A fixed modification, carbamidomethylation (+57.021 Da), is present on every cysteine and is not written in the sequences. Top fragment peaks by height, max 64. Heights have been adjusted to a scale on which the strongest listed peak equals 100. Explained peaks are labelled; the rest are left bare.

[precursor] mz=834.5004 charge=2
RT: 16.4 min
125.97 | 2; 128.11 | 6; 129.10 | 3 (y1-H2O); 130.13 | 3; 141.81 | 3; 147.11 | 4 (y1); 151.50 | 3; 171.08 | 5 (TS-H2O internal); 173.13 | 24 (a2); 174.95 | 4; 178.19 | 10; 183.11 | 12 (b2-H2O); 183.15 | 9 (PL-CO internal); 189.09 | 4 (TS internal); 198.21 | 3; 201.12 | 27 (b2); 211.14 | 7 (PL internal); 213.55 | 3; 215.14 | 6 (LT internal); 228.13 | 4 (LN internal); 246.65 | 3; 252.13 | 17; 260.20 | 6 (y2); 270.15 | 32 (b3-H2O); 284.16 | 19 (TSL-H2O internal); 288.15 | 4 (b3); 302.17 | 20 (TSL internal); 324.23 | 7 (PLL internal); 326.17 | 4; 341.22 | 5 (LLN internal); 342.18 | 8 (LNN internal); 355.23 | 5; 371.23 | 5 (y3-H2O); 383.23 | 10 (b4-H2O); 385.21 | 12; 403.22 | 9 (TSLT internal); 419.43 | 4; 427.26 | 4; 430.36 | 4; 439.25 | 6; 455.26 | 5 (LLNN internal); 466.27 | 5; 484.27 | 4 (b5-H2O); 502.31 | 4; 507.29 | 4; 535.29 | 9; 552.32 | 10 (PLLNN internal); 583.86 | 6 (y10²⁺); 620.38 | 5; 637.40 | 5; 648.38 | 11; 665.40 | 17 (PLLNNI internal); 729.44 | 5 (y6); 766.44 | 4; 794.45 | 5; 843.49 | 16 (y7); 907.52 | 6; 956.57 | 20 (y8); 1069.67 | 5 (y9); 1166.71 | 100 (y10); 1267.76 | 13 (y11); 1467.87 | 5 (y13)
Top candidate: VTSLTPLLNNIIELK
Posterior probability: 99%
Other candidates: nothing close
Modifications: none; Chemical formula: C76H134N18O23; Calculated monoisotopic mass: 1666.9869 Da; Mass error: -0.4 ppm; Share of listed intensity explained: 74%; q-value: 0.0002; Stretches of unproven order: V1-T2, N10-E13

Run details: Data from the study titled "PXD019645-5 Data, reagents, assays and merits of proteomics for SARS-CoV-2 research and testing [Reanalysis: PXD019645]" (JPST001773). For digestion, trypsin was used. Acquired on Orbitrap Fusion Lumos.